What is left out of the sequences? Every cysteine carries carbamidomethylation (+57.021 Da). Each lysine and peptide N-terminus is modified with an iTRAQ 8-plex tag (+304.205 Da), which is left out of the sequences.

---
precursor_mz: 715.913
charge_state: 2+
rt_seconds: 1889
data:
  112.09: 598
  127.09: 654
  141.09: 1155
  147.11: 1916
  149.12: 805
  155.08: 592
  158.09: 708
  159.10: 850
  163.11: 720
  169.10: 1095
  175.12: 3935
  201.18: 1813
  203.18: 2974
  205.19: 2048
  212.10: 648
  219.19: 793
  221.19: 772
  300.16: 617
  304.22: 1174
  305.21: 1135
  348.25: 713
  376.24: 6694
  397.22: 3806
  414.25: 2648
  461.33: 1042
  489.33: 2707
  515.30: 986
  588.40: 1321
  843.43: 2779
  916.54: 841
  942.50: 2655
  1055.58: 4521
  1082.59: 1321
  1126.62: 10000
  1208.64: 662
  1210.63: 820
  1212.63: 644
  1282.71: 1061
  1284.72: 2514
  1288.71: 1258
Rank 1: ALVEAQTPAAR
Estimated confidence: near certain, 99%
Elemental formula: C55[13C]7H107N18[15N]O19
Bonds covered: 6 of 10
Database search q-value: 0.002
Protein's organism: Capra hircus
Observed mass: 1429.811 Da
Order not fixed by the main ion series: E4-Q6, P8-A10
Ions assigned: 112.09 -> imm R-NH3, 158.09 -> y(1)-NH3, 169.10 -> int. PA, 175.12 -> y(1), 300.16 -> y(3)-NH3, 348.25 -> a(1), 376.24 -> b(1), 397.22 -> y(4)-NH3, 414.25 -> y(4), 461.33 -> a(2), 489.33 -> b(2), 515.30 -> y(5), 588.40 -> b(3), 843.43 -> y(8), 916.54 -> b(6), 942.50 -> y(9), 1055.58 -> y(10)

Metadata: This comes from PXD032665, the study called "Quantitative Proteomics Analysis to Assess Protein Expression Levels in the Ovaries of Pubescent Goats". Organism of origin: Capra hircus. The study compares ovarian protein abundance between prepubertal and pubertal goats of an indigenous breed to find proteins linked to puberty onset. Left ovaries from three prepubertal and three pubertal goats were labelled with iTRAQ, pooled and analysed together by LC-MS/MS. Sample details: strain: Anhui white goat; material: ovary; itraq mix: prepubertal and pubertal ovaries. The peptides result from digestion with trypsin. The data come from Q Exactive HF.